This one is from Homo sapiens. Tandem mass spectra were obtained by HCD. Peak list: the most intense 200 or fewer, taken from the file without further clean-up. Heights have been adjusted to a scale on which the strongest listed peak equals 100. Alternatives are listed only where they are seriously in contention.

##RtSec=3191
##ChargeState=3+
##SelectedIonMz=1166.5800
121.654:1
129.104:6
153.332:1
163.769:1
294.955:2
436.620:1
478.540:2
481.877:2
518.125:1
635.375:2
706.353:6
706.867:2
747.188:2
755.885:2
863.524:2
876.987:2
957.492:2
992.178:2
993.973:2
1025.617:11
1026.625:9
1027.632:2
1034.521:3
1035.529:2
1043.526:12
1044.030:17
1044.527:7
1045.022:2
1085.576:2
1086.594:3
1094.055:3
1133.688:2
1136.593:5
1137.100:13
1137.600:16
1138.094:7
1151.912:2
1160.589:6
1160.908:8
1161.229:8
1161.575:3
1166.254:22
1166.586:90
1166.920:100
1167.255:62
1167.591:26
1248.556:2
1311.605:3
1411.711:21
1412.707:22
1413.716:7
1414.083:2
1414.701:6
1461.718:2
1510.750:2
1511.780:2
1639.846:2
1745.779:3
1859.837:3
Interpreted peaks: 957.492: y8, 1085.576: y9, 1411.711: y12, 706.353: y12²⁺, 1510.750: y13, 755.885: y13²⁺, 1311.605: b11, 1745.779: b15, 993.973: b17²⁺, 1043.526: b18²⁺, 1034.521: b18-H2O²⁺, 1160.589: precursor-NH3³⁺, 1044.030: b18²⁺ iso1, 1044.527: b18²⁺ iso2, 1045.022: b18²⁺ iso3, 1412.707: y12 iso1, 1413.716: y12 iso2
Peptide matches: {"ASQNSFRIEYDTFGELKVPNDKYYGAQTVR isolated at M+1": "low, 50%", "ASQNSFRIEYDTFGELKVPN(+0.98)DKYYGAQTVR": "very low, 5%"}
The extra dalton could be deamidation or an isotope peak.